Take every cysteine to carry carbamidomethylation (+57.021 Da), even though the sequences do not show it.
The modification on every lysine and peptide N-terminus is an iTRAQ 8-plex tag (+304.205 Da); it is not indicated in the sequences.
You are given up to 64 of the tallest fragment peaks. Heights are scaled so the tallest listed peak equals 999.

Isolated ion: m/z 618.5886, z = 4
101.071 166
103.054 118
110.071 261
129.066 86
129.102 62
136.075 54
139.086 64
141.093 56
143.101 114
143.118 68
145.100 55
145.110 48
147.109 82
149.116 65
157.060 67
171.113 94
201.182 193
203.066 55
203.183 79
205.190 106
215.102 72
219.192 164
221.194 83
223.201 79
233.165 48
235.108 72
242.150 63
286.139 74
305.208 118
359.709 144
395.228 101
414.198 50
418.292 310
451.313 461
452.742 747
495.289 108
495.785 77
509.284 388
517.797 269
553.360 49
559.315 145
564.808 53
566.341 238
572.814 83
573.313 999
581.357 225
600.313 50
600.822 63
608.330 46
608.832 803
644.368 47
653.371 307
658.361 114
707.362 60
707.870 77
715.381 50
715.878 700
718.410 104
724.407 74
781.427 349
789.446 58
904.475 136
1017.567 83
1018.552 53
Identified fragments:
451.313,y1 +K
566.341,y2 +D
653.371,y3 +S
724.407,y4 +A
781.427,y5 +G
418.292,b1 +L
581.357,b2 +Y
718.410,b3 +H
359.709,b3++
789.446,b4 +A
395.228,b4++
904.475,b5 +D
452.742,b5++
1017.567,b6 +L
509.284,b6++
573.313,b7++ +Q
608.832,b8++ +A
658.361,b9++ +V
715.878,b10++ +D
600.313,b8-NH3++
707.362,b10-NH3++
553.360,a2
129.066,internal GA
143.118,internal AV-CO
171.113,internal AV
203.066,internal SD
215.102,internal VD
242.150,internal LQ
286.139,internal AVD
101.071,immonium Q
110.071,immonium H
136.075,immonium Y
305.208,cleaved tag
707.870,b10-NH3++ 13C
Suggested sequence: LYHADLQAVDFIGASDK
How sure: 99%
Elemental formula: C98[13C]14H175N27[15N]2O33 | Calculated mass: 2470.3317 Da | Matched intensity: 75% | Bond coverage: 15 of 16 | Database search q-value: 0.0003 | Observed mass: 2470.325 Da | Residues whose order the peaks leave open: F11-I12

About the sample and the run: Digestion: trypsin. Which instrument? Q Exactive.